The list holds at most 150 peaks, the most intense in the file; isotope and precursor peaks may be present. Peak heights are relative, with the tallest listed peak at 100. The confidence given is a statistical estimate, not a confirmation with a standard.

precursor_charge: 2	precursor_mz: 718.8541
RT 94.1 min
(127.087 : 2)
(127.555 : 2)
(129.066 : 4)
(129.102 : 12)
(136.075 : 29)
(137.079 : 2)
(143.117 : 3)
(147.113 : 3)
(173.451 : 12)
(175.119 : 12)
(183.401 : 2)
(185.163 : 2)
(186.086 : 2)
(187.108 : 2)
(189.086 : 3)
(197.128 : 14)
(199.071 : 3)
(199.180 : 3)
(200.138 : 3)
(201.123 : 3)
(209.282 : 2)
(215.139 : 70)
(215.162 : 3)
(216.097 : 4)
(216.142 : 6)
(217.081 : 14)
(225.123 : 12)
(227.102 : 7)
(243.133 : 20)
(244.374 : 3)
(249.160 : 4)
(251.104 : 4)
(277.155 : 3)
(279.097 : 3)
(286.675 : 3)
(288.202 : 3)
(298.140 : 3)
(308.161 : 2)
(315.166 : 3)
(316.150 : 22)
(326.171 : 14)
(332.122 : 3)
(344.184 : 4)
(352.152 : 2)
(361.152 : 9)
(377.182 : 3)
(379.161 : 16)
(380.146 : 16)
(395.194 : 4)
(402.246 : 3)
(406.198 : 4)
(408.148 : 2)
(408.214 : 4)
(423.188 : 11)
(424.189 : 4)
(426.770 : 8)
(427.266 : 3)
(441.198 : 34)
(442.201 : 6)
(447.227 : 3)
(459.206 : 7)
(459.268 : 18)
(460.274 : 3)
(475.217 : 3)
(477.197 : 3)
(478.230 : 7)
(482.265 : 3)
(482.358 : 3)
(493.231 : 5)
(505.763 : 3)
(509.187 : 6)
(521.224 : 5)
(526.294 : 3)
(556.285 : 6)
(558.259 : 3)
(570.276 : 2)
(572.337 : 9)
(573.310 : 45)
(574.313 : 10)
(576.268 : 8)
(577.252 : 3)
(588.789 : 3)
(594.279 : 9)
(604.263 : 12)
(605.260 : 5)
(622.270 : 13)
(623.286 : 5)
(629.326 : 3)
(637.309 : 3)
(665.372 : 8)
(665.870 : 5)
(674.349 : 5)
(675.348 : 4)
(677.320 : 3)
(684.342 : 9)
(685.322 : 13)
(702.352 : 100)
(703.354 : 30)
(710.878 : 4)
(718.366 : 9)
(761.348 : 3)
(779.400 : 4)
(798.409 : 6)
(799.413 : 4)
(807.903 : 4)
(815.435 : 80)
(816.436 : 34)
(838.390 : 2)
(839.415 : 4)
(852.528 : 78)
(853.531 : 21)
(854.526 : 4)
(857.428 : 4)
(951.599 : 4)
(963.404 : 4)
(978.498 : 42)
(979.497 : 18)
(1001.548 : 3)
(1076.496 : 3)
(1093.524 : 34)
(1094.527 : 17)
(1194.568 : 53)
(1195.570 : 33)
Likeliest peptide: EITDYLENGNIR [very high, 99%]
Modifications: none; Calculated monoisotopic mass: 1435.6943 Da; Precursor error: -0.5 ppm; Explained intensity: 67%; Backbone bonds with an ion: 10 of 11; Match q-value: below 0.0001; From protein: D-3-phosphoglycerate dehydrogenase (WMQ36_13220, A0ABV1D6E2); Measured neutral mass: 1435.694 Da
Annotated peaks: 136.075 [imm Y] | 137.079 [imm Y+i] | 175.119 [y1] | 189.086 [int. TD-CO] | 199.071 [int. TD-H2O] | 215.139 [a2] | 216.142 [a2+i] | 217.081 [int. TD] | 225.123 [b2-H2O] | 243.133 [b2] | 249.160 [int. YL-CO] | 251.104 [int. DY-CO] | 277.155 [int. YL] | 279.097 [int. DY] | 288.202 [y2] | 326.171 [b3-H2O] | 344.184 [b3] | 380.146 [int. TDY] | 402.246 [y3] | 406.198 [int. YLE] | 441.198 [b4-H2O] | 442.201 [b4-H2O+i] | 459.206 [b4] | 459.268 [y4] | 460.274 [y4+i] | 493.231 [int. ITDY] | 521.224 [int. DYLE] | 556.285 [y5-NH3] | 573.310 [y5] | 574.313 [y5+i] | 588.789 [y10-H2O(2+)] | 594.279 [a5] | 604.263 [b5-H2O] | 622.270 [b5] | 684.342 [y6-H2O] | 685.322 [y6-NH3] | 702.352 [y6] | 703.354 [y6+i] | 798.409 [y7-NH3] | 799.413 [y7-NH3+i] | 815.435 [y7] | 816.436 [y7+i] | 978.498 [y8] | 979.497 [y8+i] | 1076.496 [y9-NH3] | 1093.524 [y9] | 1094.527 [y9+i] | 1194.568 [y10] | 1195.570 [y10+i]

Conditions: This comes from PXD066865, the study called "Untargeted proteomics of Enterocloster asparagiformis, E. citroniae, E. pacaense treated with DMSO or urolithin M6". Recorded for this sample: material: cell lysate; treatment: vehicle (DMSO); time: 4 h. Digestion was done with trypsin. The instrument in this experiment was Orbitrap Fusion.